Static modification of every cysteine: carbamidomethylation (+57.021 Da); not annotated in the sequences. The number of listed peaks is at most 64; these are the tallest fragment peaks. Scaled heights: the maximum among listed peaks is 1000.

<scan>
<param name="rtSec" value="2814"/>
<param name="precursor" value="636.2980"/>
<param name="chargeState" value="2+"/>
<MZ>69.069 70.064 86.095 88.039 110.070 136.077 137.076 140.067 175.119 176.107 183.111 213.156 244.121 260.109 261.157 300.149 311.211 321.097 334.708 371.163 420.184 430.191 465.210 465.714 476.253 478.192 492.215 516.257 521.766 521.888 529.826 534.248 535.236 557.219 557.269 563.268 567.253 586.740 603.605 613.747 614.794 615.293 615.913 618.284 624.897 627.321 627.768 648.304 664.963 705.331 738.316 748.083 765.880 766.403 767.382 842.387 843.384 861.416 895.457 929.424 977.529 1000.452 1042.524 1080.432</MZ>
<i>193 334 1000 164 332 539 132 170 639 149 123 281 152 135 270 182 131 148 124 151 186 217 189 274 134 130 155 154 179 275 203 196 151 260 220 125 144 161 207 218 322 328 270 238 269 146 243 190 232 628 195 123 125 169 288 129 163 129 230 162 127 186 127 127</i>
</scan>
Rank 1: (carb)-DIASHGNPFDR [90%]
Modified residues: carbamylation on the N-terminus | Share of listed intensity explained: 39% | Cleavages seen: 8 of 10 | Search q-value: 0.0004 | Protein's organism: Haloferax mediterranei | Measured neutral mass: 1270.581 Da
Marked peaks: 86.095 immonium L/I, 175.119 y1, 705.331 y6, 70.064 immonium P, 110.070 immonium H, 627.768 precursor-NH3++, 557.269 y10++, 430.191 b4, 738.316 b7, 648.304 y5, 465.210 y8++, 420.184 y3-NH3, 1000.452 y9, 88.039 immonium D, 929.424 y8, 492.215 y9-NH3++, 516.257 y4-H2O, 567.253 b5, 842.387 y7, 1080.432 b10-NH3

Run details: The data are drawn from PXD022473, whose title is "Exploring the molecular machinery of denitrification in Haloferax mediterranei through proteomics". The sample originates from Haloferax mediterranei ATCC 33500. Sample details: strain: R-4 (ATCC 33500); material: membrane fraction (detergent micelles); genotype: wild type; treatment: anaerobic with 50 mM nitrate (denitrifying); time: 6 days anaerobic incubation; medium: 20% salt water with 0.5% yeast extract; extract: Triton X-100 solubilised membrane proteins; method: reversed-phase peptide LC, positive ESI QTOF, Auto MS/MS. The proteins had been digested by trypsin. Fragmentation = CID.